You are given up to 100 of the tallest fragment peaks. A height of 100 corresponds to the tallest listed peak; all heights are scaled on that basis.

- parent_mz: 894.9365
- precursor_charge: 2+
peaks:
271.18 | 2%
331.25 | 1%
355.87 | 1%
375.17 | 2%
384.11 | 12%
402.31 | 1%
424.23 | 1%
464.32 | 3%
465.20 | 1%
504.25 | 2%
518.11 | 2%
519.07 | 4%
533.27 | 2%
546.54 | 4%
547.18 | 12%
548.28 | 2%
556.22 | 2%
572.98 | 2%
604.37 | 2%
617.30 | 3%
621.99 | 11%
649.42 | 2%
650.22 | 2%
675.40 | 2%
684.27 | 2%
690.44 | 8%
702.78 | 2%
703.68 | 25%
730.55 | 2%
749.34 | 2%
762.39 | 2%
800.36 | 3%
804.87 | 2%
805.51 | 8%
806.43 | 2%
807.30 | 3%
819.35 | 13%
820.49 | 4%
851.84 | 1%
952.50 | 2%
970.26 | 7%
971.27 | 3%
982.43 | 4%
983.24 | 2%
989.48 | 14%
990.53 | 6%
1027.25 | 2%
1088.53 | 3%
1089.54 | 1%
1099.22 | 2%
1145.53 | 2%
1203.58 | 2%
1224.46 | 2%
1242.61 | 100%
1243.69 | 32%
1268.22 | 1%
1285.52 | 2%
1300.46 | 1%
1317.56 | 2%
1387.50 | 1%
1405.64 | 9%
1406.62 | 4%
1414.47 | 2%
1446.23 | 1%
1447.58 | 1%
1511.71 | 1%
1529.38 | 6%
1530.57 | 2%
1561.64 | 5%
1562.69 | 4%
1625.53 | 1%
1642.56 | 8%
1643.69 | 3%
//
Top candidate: [Acetyl]-LDIYPYYGSDASAAIK
Confidence: 0.85
Modifications: acetylation on the N-terminus; Formula: C83H121N17O27; Monoisotopic mass: 1787.8618 Da; Precursor error: -1.9 ppm; Share of listed intensity explained: 69%; Bonds covered: 9 of 15; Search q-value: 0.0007; Source protein: Putative aminopeptidase YhfE (yhfE, O07603); Residues: 287-302; Observed mass: 1787.858 Da
Assignments: 271.18 b2, 384.11 b3, 519.07 a4, 547.18 b4, 548.28 b4 isotope, 621.99 y12++, 703.68 y13++, 762.39 y8, 807.30 b6, 819.35 y9, 820.49 y9 isotope, 970.26 b7, 971.27 b7 isotope, 982.43 y10, 983.24 y10 isotope, 1145.53 y11, 1242.61 y12, 1243.69 y12 isotope, 1405.64 y13, 1406.62 y13 isotope, 1529.38 b14, 1530.57 b14 isotope, 1642.56 b15, 1643.69 b15 isotope

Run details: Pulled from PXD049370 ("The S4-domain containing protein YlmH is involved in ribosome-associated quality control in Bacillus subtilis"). The sample was prepared from Bacillus subtilis subsp. subtilis str. 168. The peptides come from proteins digested with trypsin. The peptides were measured on Q Exactive Plus. Expect fragment mass errors of up to 0.5 m/z.